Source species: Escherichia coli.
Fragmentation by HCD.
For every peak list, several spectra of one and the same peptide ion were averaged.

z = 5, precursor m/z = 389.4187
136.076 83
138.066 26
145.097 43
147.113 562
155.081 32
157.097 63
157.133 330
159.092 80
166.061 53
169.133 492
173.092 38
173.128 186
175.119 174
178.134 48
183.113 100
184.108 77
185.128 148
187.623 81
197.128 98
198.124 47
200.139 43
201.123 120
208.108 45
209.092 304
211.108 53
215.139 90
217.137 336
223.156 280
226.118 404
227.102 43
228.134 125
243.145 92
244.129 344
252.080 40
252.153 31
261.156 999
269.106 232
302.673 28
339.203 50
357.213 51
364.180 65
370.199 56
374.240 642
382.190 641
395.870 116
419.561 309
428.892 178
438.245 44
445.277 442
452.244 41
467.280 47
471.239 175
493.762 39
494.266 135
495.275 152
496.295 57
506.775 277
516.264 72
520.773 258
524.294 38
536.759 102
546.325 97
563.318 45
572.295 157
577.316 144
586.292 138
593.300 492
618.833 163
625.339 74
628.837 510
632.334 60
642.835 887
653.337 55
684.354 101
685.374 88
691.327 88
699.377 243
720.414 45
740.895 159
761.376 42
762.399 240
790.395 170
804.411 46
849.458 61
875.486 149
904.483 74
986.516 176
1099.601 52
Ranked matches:
- LMHIHENRPGVLTALNK - 99%
PTMs: none
Chemical formula: C85H143N27O23S
Monoisotopic mass: 1942.0571 Da
Intensity explained: 54%
Bonds covered: 12 of 16
Source protein: D-3-phosphoglycerate dehydrogenase (serA, P0A9T0)
Location: 340-356
Fragment assignments: 145.097 (int. TA-CO), 147.113 (y1), 155.081 (int. PG), 157.097 (int. GV), 157.133 (int. AL-CO), 173.092 (int. TA), 185.128 (int. AL), 187.623 (y3²⁺), 197.128 (int. LT-H2O), 200.139 (int. LN-CO), 215.139 (int. LT), 217.137 (a2), 228.134 (int. LN), 243.145 (y2-H2O), 244.129 (y2-NH3), 261.156 (y2), 269.106 (int. MH), 357.213 (y3-NH3), 364.180 (b3-H2O), 374.240 (y3), 382.190 (b3), 395.870 (b10³⁺), 428.892 (b11³⁺), 445.277 (y4), 467.280 (a4), 495.275 (b4), 516.264 (b8²⁺), 546.325 (y5), 593.300 (b10²⁺), 632.334 (b5), 642.835 (b11²⁺), 699.377 (b12²⁺), 740.895 (b13-H2O²⁺), 761.376 (b6)